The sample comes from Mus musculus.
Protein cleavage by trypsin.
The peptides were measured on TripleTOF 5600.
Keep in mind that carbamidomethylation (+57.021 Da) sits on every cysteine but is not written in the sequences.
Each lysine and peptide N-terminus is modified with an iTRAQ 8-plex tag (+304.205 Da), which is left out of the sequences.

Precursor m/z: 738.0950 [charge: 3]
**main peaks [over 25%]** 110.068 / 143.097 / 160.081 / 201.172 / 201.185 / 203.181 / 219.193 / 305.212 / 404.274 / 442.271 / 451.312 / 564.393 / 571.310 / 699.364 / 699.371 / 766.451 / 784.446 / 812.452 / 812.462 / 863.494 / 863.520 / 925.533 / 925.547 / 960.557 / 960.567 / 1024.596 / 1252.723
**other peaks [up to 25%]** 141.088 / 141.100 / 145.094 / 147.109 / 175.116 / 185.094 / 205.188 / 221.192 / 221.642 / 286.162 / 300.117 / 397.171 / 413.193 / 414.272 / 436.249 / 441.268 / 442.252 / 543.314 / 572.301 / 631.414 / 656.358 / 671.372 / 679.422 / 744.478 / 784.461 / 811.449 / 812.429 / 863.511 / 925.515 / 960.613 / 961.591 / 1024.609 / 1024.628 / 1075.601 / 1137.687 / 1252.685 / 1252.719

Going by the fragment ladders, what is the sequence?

The precursor's neutral mass is 2211.263 Da, given m/z 738.0950 and charge 3+.

y ions, from the C-terminus, starting at water plus a proton (19.018):
y1 451.312: +432.294 = K(+304.21)
y2 564.393: +113.081 = L/I
y3 679.422: +115.029 = D
y4 766.451: +87.029 = S
y5 863.511: +97.060 = P
y6 960.567: +97.056 = P
y7 1075.601: +115.034 = D
MH+ - last y ion: 1136.67 = an open gap

b ladder from the N-terminus, baseline proton = 1.007:
b1 442.271: +441.264 = H with the terminal +304.21
b2 571.310: +129.039 = E
b3 699.371: +128.061 = Q
b4 812.452: +113.081 = L/I
b5 925.547: +113.095 = L/I
b6 1024.609: +99.062 = V
b7 1137.687: +113.078 = L/I
b8 1252.719: +115.032 = D

HEQILVLDPPSDLK is the matched peptide, and its calculated mass is 2211.272 Da. The steps do not tell L from I, so the letters chosen there are not shown by the ladders.

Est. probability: 0.99
Fragment annotation: 960.567 [y6], 812.452 [b4], 699.371 [b3], 451.312 [y1], 571.310 [b2], 442.271 [b1], 305.212 [tag ion], 925.547 [b5], 766.451 [y4], 564.393 [y2], 679.422 [y3], 671.372 [a3], 863.511 [y5], 397.171 [int DPPS], 1075.601 [y7], 414.272 [a1], 300.117 [int PSD], 1137.687 [b7], 1024.609 [b6], 784.461 [a4], 286.162 [b2^2], 1252.719 [b8], 543.314 [a2], 221.642 [b1^2], 441.268 [int LVLD]